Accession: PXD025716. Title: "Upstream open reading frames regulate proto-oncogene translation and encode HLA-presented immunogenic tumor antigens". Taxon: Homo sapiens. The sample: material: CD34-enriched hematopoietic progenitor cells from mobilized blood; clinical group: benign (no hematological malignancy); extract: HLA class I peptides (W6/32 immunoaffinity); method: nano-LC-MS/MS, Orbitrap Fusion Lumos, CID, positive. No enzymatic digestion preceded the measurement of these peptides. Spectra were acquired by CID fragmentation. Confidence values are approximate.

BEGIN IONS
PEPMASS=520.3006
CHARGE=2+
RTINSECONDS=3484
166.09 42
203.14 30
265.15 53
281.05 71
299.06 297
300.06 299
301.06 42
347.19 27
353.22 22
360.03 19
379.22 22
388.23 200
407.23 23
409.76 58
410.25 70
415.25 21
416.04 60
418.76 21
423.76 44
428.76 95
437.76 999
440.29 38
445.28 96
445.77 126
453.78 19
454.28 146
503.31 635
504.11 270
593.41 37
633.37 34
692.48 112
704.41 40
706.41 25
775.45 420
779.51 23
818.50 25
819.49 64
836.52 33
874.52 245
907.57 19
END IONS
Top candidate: RYLTVAAVF, probability 99%
Mods: none; Error: +0.4 ppm; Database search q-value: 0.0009; Order taken from the database: R1-V5
Assignments: 166.09: y1+, 265.15: y2+, 407.23: y4+, 633.37: b5+, 704.41: b6+, 775.45: b7+, 388.23: b7++, 874.52: b8+, 437.76: b8++, 379.22: b7-H2O++, 428.76: b8-H2O++
Probably mixed in: IPRLIVSQL, charge 2, m/z 519.84; its peaks: 347.19: y3+, 593.41: b5+, 692.48: b6+, 779.51: b7+, 907.57: b8+